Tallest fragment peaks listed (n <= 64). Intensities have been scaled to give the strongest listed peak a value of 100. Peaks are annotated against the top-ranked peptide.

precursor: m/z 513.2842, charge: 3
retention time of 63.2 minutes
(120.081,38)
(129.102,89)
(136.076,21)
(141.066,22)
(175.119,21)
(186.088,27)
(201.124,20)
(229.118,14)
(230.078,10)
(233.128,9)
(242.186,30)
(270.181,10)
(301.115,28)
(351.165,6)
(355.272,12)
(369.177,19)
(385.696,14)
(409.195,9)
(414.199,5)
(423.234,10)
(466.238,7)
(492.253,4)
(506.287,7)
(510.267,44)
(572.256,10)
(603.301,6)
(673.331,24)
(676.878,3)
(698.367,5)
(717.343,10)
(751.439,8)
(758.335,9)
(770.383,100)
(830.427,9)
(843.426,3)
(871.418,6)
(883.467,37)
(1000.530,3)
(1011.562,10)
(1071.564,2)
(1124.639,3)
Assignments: 175.119 -> y1; 423.234 -> y3; 510.267 -> y4; 673.331 -> y5; 770.383 -> y6; 385.696 -> y6^2; 883.467 -> y7; 1011.562 -> y8; 506.287 -> y8^2; 1124.639 -> y9; 676.878 -> y11^2; 186.088 -> b2; 301.115 -> b3; 414.199 -> b4; 492.253 -> y4-H2O; 751.439 -> b7-NH3; 201.124 -> int(DI-CO); 229.118 -> int(DI); 230.078 -> int(ND); 242.186 -> int(LK); 355.272 -> int(ILK); 120.081 -> F immonium; 136.076 -> Y immonium
Sequences that fit: {"ANDILKLPYSTFR": "confident"}
Modifications: none; Formula: C71H112N18O20; Share of listed intensity explained: 68%; Bond coverage: 10 of 12; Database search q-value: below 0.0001

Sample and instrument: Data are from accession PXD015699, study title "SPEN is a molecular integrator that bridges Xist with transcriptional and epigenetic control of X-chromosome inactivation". The biological source of the sample is Mus musculus. Conditions of this sample: material: nuclear extract; extract: GFP-trap immunoprecipitate. Peptides were produced with trypsin as the protease. Tandem mass spectra were obtained on Q Exactive HF-X by means of HCD fragmentation.